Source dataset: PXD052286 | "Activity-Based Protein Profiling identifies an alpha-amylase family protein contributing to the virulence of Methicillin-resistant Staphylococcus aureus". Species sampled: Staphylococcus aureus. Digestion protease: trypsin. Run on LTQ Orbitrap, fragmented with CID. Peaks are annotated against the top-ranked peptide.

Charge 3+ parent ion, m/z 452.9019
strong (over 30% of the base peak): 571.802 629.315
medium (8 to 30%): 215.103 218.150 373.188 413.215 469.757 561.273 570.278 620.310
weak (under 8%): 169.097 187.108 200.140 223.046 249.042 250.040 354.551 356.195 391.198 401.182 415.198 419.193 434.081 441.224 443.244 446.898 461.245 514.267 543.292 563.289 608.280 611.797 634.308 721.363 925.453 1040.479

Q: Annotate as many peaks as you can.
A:
a2: 187.108
y2-H2O: 200.140
b2: 215.103
y2: 218.150
y6^2+: 356.195
a4: 391.198
b4-H2O: 401.182
y7^2+: 413.215
b4: 419.193
p-H2O^3+: 446.898
y8-NH3^2+: 461.245
y8^2+: 469.757
b5-H2O: 514.267
y9^2+: 543.292
b10-H2O^2+: 561.273
y10-NH3^2+: 563.289
b10^2+: 570.278
y10^2+: 571.802
y11-H2O^2+: 620.310
y11^2+: 629.315

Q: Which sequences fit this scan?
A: VDGFLNHQIDAK [0.99]

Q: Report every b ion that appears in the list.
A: b2, b4 and b10.